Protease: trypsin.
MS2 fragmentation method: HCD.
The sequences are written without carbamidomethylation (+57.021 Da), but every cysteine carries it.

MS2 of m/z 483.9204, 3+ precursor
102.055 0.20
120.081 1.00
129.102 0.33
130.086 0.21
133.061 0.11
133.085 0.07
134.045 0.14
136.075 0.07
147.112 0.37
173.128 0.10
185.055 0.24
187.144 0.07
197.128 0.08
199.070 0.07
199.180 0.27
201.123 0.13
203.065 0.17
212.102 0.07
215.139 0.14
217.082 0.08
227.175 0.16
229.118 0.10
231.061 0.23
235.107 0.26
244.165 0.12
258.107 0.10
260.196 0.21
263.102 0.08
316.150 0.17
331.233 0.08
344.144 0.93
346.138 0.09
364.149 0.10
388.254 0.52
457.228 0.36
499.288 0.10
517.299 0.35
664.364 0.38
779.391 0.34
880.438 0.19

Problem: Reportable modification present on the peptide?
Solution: No reportable modification.

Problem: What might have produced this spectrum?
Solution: DDLLLTDFEGALK 99%

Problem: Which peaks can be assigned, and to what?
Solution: 102.055: immonium E | 120.081: immonium F | 129.102: y1-H2O | 130.086: y1-NH3 | 147.112: y1 | 187.144: internal-LT-CO | 197.128: internal-LT-H2O | 199.070: internal-TD-H2O | 199.180: internal-LL-CO | 201.123: internal-DL-CO | 203.065: a2 | 215.139: internal-LT | 217.082: internal-TD | 227.175: internal-LL | 229.118: internal-DL | 231.061: b2 | 235.107: internal-DF-CO | 258.107: internal-EGA | 260.196: y2 | 263.102: internal-DF | 316.150: a3 | 331.233: y3 | 344.144: b3 | 346.138: internal-TDF-H2O | 364.149: internal-TDF | 388.254: y4 | 457.228: b4 | 499.288: y5-H2O | 517.299: y5 | 664.364: y6 | 779.391: y7 | 880.438: y8

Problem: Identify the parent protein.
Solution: Rab GTPase-activating protein 1 (RABGAP1, Q9Y3P9), residues 769 to 781.

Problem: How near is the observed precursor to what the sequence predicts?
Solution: m/z calculated: 483.9206. Resulting error: -0.3 ppm.